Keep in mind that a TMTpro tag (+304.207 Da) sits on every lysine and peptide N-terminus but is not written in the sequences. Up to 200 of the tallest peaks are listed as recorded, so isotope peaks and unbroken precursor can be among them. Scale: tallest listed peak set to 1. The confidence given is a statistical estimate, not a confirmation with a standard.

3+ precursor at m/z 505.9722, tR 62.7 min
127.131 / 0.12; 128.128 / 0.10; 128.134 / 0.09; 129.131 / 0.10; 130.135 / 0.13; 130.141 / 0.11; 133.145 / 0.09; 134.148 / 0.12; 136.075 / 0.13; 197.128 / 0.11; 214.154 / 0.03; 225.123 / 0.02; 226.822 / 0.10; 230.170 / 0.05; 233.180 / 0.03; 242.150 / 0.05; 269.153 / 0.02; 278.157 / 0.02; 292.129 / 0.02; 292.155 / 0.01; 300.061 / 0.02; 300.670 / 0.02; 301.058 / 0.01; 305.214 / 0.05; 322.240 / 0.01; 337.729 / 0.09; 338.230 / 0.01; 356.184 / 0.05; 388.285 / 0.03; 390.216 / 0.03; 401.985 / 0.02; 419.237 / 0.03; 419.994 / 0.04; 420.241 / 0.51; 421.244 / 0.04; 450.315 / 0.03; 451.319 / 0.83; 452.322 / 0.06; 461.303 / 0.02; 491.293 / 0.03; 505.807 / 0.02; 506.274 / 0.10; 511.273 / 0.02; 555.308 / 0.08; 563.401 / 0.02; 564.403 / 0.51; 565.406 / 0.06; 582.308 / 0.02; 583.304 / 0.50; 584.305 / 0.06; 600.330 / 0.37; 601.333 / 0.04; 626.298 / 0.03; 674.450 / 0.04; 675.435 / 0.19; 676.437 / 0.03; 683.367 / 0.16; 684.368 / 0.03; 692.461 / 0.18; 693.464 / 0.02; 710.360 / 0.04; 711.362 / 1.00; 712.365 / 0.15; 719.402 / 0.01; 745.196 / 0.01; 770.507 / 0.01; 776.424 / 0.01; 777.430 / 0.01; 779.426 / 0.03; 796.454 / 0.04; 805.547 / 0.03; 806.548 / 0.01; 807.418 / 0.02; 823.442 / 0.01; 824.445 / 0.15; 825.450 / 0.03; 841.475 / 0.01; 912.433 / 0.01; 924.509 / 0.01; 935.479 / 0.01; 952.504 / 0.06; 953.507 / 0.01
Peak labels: 127.131: reporter, 128.128: reporter, 128.134: reporter, 129.131: reporter, 130.135: reporter, 130.141: reporter, 133.145: reporter, 134.148: reporter, 136.075: imm(Y), 214.154: internal QI-CO, 242.150: internal QI, 292.129: internal YQ, 305.214: intact tag, 420.241: b1, 421.244: b1 iso1, 451.319: y1, 452.322: y1 iso1, 555.308: a2, 564.403: y2, 565.406: y2 iso1, 583.304: b2, 584.305: b2 iso1, 674.450: y3-H2O, 675.435: y3-NH3, 676.437: y3-NH3 iso1, 683.367: a3, 684.368: a3 iso1, 692.461: y3, 693.464: y3 iso1, 711.362: b3, 712.365: b3 iso1, 796.454: a4, 805.547: y4, 806.548: y4 iso1, 807.418: b4-NH3, 824.445: b4, 825.450: b4 iso1, 924.509: a5, 935.479: b5-NH3, 952.504: b5, 953.507: b5 iso1
Likeliest peptide: DYQIQIK
Est. probability: 0.99
Close rivals: -
Chemical formula: C57[13C]14H116N12[15N]4O19
Precursor mass error: -0.4 ppm
Bonds covered: 6 of 6
Precursor neutral mass: 1514.895 Da
Residues the ladder does not order: none

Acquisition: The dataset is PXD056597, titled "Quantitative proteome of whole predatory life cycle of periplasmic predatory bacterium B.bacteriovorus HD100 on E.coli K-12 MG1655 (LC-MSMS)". The sample originates from Bdellovibrio bacteriovorus HD100. Experimental condition: strain: HD100 and K-12 MG1655; material: cell pellet; genotype: wild type; medium: Ca/HEPES buffer. Proteins were proteolysed with trypsin. Tandem mass spectra were obtained on Orbitrap Fusion Lumos.